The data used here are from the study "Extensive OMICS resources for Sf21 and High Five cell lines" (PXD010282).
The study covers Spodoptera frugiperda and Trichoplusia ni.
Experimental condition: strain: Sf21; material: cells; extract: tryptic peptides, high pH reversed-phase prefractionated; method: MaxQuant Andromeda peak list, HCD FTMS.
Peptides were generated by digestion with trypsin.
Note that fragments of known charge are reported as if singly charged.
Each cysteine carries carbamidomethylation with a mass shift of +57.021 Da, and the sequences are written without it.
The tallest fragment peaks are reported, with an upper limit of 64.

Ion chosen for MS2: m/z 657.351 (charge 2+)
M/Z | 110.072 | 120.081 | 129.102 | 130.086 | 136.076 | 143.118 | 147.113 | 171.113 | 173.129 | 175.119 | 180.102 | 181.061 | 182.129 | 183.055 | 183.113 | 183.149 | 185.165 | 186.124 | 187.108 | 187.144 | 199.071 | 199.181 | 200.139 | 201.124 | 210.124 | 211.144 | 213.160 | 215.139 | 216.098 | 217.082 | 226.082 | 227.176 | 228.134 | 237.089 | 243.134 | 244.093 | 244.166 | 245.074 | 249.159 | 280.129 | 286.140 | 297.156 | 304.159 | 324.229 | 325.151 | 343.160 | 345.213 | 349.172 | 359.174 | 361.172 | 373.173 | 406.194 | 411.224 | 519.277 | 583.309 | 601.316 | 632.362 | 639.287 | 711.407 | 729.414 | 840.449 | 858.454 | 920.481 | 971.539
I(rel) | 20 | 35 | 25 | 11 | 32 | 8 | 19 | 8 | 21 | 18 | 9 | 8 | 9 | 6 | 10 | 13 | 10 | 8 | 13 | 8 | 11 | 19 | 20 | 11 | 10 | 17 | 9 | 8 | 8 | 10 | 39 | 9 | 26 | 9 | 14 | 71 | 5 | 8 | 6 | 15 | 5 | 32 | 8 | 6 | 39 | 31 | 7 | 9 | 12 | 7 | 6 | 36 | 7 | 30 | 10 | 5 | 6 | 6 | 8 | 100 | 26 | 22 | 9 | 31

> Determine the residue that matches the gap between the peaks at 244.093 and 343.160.
The gap amounts to 99.067; the matching residue is valine (V) at residue mass 99.068.

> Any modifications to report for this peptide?
No, nothing to report.

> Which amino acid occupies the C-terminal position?
Residue: lysine (K).

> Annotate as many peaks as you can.
* 147.11 = y(1)
* 349.17 = y(3)
* 406.19 = y(4)
* 519.28 = y(5)
* 632.36 = y(6)
* 729.41 = y(7)
* 858.45 = y(8)
* 971.54 = y(9)
* 244.09 = b(2)
* 343.16 = b(3)
* 129.10 = y(1)-H2O
* 130.09 = y(1)-NH3
* 711.41 = y(7)-H2O
* 840.45 = y(8)-H2O
* 226.08 = b(2)-H2O
* 325.15 = b(3)-H2O
* 216.10 = a(2)
* 143.12 = int(LG-CO)
* 171.11 = int(LG)
* 183.15 = int(PL-CO)
* 185.17 = int(VL-CO)
* 199.18 = int(LL-CO)
* 211.14 = int(PL)
* 213.16 = int(VL)
* 215.14 = int(LE-CO)
* 227.18 = int(LL)
* 243.13 = int(LE)
* 324.23 = int(PLL)
* 373.17 = int(LGSD)
* 583.31 = int(PLLGSD)

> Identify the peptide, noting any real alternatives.
* ENVLEPLLGSDK - very strong